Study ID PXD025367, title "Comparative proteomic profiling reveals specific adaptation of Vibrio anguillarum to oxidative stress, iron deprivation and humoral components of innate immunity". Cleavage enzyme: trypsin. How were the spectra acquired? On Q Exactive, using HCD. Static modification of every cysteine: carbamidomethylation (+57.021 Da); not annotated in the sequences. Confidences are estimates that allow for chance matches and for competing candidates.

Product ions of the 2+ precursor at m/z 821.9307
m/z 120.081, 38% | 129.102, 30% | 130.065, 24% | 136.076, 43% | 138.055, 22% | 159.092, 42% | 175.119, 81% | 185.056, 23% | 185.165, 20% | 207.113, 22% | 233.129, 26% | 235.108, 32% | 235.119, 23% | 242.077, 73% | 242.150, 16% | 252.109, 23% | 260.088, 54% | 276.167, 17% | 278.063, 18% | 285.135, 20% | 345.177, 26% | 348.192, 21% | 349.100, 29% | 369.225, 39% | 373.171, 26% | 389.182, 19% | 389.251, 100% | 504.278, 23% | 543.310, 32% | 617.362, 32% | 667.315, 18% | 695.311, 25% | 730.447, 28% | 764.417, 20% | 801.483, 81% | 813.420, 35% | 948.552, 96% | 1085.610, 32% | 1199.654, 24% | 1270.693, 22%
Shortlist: {"DSGLANHFAILN[Deamidated]ITR": 0.99}
Formula: C72H115N21O23; Theoretical neutral mass: 1641.8475 Da; Mass error: -0.4 ppm; Cleavages seen: 13 of 14; Order not fixed by the main ion series: S2-G3
Marked peaks: 120.081 [F immonium] | 175.119 [y1] | 185.056 [b2-H2O] | 242.077 [b3-H2O] | 242.150 [internal GLA] | 252.109 [internal NH] | 260.088 [b3] | 276.167 [y2] | 285.135 [internal HF] | 345.177 [a4] | 373.171 [b4] | 389.251 [y3] | 504.278 [y4] | 543.310 [y9(2+)] | 617.362 [y5] | 667.315 [a7] | 695.311 [b7] | 730.447 [y6] | 764.417 [y14(2+)] | 801.483 [y7] | 813.420 [precursor-NH3(2+)] | 948.552 [y8] | 1085.610 [y9] | 1199.654 [y10] | 1270.693 [y11]